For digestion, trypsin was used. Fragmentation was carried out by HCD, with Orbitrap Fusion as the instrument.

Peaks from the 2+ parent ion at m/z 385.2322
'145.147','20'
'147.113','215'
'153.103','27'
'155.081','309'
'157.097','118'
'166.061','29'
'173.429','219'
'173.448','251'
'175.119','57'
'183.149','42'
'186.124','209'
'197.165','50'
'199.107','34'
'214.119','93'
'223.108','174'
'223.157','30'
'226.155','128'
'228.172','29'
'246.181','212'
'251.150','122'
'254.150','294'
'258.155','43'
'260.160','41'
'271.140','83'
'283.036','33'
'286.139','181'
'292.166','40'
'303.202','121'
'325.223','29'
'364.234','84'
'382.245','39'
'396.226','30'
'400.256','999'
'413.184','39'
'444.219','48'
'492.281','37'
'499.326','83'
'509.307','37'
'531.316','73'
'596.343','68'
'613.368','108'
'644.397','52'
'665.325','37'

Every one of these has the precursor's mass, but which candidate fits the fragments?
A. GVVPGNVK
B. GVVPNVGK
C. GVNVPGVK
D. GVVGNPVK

C

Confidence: secure
Peak identities: 400.256 y4, 155.081 PG internal, 254.150 VPG internal, 147.113 y1, 246.181 y2, 186.124 VN-CO internal, 303.202 y3, 157.097 b2, 613.368 y6, 214.119 VN internal, 271.140 b3, 499.326 y5, 596.343 y6-NH3, 382.245 y4-H2O, 228.172 y2-H2O